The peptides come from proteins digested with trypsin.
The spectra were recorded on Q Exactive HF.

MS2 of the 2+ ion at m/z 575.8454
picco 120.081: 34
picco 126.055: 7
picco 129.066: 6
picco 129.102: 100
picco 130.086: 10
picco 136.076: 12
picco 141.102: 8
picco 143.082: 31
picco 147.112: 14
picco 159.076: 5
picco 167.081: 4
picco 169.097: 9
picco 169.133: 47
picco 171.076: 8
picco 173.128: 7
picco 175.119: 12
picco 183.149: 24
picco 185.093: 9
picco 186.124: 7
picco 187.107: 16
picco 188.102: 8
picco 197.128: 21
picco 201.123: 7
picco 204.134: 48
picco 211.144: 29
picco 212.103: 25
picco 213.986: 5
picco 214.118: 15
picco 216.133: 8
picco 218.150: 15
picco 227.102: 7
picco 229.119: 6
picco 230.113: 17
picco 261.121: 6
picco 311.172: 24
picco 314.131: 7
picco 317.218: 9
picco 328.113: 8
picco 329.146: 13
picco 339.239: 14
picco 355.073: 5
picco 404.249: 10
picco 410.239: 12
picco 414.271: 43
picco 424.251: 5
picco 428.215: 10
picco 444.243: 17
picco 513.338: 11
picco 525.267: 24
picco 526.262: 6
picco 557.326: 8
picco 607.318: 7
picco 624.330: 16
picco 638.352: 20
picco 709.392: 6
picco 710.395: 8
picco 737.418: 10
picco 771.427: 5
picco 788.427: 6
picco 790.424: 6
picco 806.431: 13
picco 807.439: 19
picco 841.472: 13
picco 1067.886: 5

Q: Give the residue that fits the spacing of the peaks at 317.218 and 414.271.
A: Taking the difference yields 97.053, in agreement with proline (P), residue mass 97.053.

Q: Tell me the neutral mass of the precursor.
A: Using (m/z − 1.00728) × 2, the mass is 1149.676 Da.

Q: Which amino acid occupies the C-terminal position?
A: It is glycine (G).

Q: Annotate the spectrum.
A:
204.13	y2 +KG
317.22	y3 +I
414.27	y4 +P
513.34	y5 +V
841.47	y8 +NVD
211.14	b2 +IP
424.25	b4 +VN
638.35	b6 +VD
737.42	b7 +V
186.12	y2-H2O
187.11	y2-NH3
183.15	a2
311.17	internal-PVN
329.15	internal-NVD
339.24	internal-PIK
410.24	internal-PVNV
428.22	internal-VNVD
525.27	internal-PVNVD
624.33	internal-PVNVDV

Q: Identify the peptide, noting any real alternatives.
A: IPVNVDVPIKG (confidence 99%)